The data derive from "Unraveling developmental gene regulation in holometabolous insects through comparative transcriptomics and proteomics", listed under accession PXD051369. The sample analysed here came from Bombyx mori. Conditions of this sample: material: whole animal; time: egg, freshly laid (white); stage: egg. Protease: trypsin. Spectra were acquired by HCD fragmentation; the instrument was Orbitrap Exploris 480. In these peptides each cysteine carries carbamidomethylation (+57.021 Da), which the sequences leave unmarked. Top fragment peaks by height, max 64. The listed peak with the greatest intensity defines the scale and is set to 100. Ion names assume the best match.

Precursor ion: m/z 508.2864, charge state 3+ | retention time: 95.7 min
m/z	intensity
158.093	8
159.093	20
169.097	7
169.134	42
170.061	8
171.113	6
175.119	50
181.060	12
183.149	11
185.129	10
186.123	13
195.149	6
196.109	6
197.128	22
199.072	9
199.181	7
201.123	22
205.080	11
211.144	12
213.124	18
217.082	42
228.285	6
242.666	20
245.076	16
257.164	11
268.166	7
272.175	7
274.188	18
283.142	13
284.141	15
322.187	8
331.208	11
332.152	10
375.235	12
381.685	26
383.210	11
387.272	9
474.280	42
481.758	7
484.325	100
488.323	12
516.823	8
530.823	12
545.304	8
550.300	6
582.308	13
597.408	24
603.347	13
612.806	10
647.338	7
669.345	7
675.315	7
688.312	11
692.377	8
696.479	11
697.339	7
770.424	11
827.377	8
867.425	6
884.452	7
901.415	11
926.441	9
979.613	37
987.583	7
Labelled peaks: 158.093 is y1-17; 159.093 is Imm-W; 175.119 is y1; 183.149 is int LP-28; 186.123 is int GK; 211.144 is int LP; 217.082 is a2; 242.666 is y4(2+); 245.076 is b2; 257.164 is y2-17; 274.188 is y2; 284.141 is int PW; 383.210 is int PWV; 387.272 is y3; 484.325 is y4; 597.408 is y5; 696.479 is y6; 827.377 is b7; 926.441 is b8; 979.613 is y8
Ranking:
1) DENGKPWVLPIVR: 99%
Modifications: none
Formula: C70H111N19O19
Mass error: +4.6 ppm
Matched intensity: 47%
Bond coverage: 8 of 12
Protein match: Aspartate aminotransferase (A0A8R1WID8)
Position in protein: 41-53
Measured neutral mass: 1521.837 Da